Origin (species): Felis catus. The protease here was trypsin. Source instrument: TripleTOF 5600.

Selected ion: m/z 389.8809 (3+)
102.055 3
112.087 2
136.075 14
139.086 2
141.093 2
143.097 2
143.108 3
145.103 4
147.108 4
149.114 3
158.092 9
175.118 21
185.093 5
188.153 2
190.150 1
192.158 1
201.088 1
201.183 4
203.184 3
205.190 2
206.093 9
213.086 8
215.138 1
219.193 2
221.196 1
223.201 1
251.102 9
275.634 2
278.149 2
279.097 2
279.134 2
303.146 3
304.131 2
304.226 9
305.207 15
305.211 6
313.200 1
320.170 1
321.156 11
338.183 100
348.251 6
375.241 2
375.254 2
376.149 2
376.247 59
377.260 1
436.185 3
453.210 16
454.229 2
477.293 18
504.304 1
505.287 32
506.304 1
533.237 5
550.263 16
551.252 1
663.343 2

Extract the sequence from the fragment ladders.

The precursor at m/z 389.8809, charge 3+, has a neutral mass of 1166.621 Da.

y series, C-terminal residue first, counted from water plus a proton (19.018):
y1 175.118: +156.100 = R
y2 338.183: +163.065 = Y
y3 453.210: +115.027 = D
y4 550.263: +97.053 = P
y5 663.343: +113.080 = L/I
From: last y ion; to: whole peptide (MH+); difference: 504.29 = possibly A + E, after taking off the terminal +304.21

The b series goes from the N-terminus, and its starting value is a proton (1.007):
b1 376.247: +375.240 = A with the terminal +304.21
b2 505.287: +129.040 = E

Answer: the peptide is [iTRAQ8plex]-AELPDYR, with calculated mass 1166.624 Da. The masses do not tell L from I, so that choice is not read from the ladders.

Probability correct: 99%
Interpreted peaks: 175.118 (y1 +R), 338.183 (y2 +Y), 453.210 (y3 +D), 550.263 (y4 +P), 275.634 (y4++), 663.343 (y5 +L), 376.247 (b1 +[iTRAQ8plex]-A), 505.287 (b2 +E), 158.092 (y1-NH3), 320.170 (y2-H2O), 321.156 (y2-NH3), 436.185 (y3-NH3), 533.237 (y4-NH3), 348.251 (a1), 477.293 (a2), 185.093 (internal-PD-CO), 213.086 (internal-PD), 251.102 (internal-DY-CO), 279.097 (internal-DY), 376.149 (internal-PDY), 102.055 (immonium E), 112.087 (immonium R-NH3), 136.075 (immonium Y), 305.211 (tag ion)